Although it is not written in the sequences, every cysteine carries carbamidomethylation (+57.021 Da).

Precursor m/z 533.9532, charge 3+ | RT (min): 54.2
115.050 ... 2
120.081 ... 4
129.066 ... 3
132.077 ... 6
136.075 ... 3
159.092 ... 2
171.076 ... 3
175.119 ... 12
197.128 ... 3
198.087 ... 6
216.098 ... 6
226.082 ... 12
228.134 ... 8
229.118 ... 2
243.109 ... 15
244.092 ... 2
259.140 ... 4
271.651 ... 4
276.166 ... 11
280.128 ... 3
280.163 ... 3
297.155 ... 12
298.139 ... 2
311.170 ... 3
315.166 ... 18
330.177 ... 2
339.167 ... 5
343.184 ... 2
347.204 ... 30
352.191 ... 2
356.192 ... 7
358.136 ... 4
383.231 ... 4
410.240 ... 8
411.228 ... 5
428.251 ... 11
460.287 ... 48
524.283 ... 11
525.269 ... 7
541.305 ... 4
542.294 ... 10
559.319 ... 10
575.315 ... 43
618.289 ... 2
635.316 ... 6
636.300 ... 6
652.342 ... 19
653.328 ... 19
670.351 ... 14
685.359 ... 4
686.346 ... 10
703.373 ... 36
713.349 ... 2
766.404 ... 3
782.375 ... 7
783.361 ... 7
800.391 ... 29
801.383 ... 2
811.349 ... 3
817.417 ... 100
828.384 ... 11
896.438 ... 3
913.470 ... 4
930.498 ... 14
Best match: QSVLNQLNQDLATR
Est. probability: 99%
Formula: C66H114N22O24
Error: +0.1 ppm
Share of listed intensity explained: 81%
Protein: tRNA-binding domain-containing protein (SMACR_01042, A0A8S8ZTN3)
Residues: 34-47
Order not fixed by the main ion series: Q1-S2
Ion assignments:
- y1, 175.119
- y2, 276.166
- y3, 347.204
- y4, 460.287
- y5, 575.315
- y6, 703.373
- y6++, 352.191
- y7, 817.417
- y8, 930.498
- b2, 216.098
- b3, 315.166
- b4, 428.251
- b5, 542.294
- b6, 670.351
- y2-NH3, 259.140
- y3-NH3, 330.177
- y6-H2O, 685.359
- y6-NH3, 686.346
- y6-H2O++, 343.184
- y7-NH3, 800.391
- y8-NH3, 913.470
- b2-H2O, 198.087
- b3-H2O, 297.155
- b3-NH3, 298.139
- b4-H2O, 410.240
- b4-NH3, 411.228
- b5-H2O, 524.283
- b5-NH3, 525.269
- b6-H2O, 652.342
- b6-NH3, 653.328
- b7-NH3, 766.404
- internal LN, 228.134
- internal DL, 229.118
- internal NQ, 243.109
- internal QD, 244.092
- internal LNQ, 356.192
- internal NQD, 358.136

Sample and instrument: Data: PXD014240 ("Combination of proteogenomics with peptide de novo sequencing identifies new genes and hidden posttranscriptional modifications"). Organism: Sordaria macrospora. Sample conditions: strain: R19027 (wild type); genotype: wild type; genome: PRJNA391581; material: mycelium; time: 7 days; medium: BMM liquid medium; method: trypsin digestion, pH 8. Digestion protease: trypsin.